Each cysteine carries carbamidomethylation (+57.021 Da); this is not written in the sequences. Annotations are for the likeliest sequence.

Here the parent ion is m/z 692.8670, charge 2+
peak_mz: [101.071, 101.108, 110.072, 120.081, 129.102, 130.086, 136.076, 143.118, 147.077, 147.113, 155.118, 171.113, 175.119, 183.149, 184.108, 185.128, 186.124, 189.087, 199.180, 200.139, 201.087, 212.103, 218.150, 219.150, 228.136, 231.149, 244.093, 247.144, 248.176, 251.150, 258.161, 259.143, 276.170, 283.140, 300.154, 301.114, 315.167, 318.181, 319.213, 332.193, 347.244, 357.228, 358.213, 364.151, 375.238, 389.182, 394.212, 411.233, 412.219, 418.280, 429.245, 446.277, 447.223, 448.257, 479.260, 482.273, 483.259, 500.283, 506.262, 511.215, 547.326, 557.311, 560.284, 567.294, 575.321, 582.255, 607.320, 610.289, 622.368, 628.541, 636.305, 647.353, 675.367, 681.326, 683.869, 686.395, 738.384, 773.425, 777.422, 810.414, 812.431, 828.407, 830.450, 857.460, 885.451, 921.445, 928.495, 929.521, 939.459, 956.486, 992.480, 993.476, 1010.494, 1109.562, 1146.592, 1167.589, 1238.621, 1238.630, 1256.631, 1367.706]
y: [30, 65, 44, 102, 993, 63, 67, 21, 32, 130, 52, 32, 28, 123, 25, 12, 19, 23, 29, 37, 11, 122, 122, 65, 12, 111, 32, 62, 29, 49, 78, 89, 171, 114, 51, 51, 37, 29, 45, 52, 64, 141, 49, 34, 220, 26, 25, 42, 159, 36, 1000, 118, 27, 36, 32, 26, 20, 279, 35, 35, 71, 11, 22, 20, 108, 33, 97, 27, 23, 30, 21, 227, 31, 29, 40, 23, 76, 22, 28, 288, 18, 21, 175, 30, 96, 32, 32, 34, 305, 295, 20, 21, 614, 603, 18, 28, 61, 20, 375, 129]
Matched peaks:
m/z 101.108: a1
m/z 120.081: imm F
m/z 129.102: y1-H2O
m/z 130.086: y1-NH3
m/z 136.076: imm Y
m/z 143.118: int. VA-CO
m/z 147.113: y1
m/z 171.113: int. VA
m/z 184.108: int. PN-CO
m/z 200.139: y2-H2O
m/z 201.087: int. AE
m/z 212.103: int. PN
m/z 218.150: y2
m/z 219.150: int. FV-CO
m/z 247.144: int. FV
m/z 248.176: a2
m/z 258.161: b2-H2O
m/z 259.143: b2-NH3
m/z 276.170: b2
m/z 283.140: int. APN
m/z 300.154: int. VAE
m/z 315.167: y3-NH3
m/z 318.181: int. FVA
m/z 332.193: y3
m/z 347.244: a3
m/z 357.228: b3-H2O
m/z 358.213: b3-NH3
m/z 364.151: int. AEY
m/z 375.238: b3
m/z 411.233: y4-H2O
m/z 412.219: y4-NH3
m/z 418.280: a4
m/z 429.245: y4
m/z 446.277: b4
m/z 447.223: int. FVAE
m/z 483.259: y5-NH3
m/z 500.283: y5
m/z 511.215: int. AEYF
m/z 547.326: a5
m/z 557.311: b5-H2O
m/z 575.321: b5
m/z 647.353: y6
m/z 738.384: b6
m/z 810.414: y7
m/z 857.460: a7
m/z 885.451: b7
m/z 921.445: y8-H2O
m/z 928.495: a8
m/z 939.459: y8
m/z 956.486: b8
m/z 992.480: y9-H2O
m/z 993.476: y9-NH3
m/z 1010.494: y9
m/z 1109.562: y10
m/z 1167.589: b10
m/z 1238.621: b11
m/z 1256.631: y11
Call: KFVAEYFAPNAK
Probability: 99%
Modifications: none
Elemental formula: C67H97N15O17
Calculated monoisotopic mass: 1383.7187 Da
Error: +0.5 ppm
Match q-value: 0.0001
Neutral mass: 1383.719 Da
Order taken from the database: none

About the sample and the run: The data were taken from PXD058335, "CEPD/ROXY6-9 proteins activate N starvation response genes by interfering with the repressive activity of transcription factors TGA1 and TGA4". The origin of the sample is Arabidopsis thaliana. Conditions of this sample: strain: Col-0; material: root; treatment: biotin 150 µM, 1 h; extract: streptavidin pull-down of biotinylated proteins. The proteins were cleaved with trypsin. What were the spectra measured on? Q Exactive HF. Note that fragments of known charge are reported as if singly charged.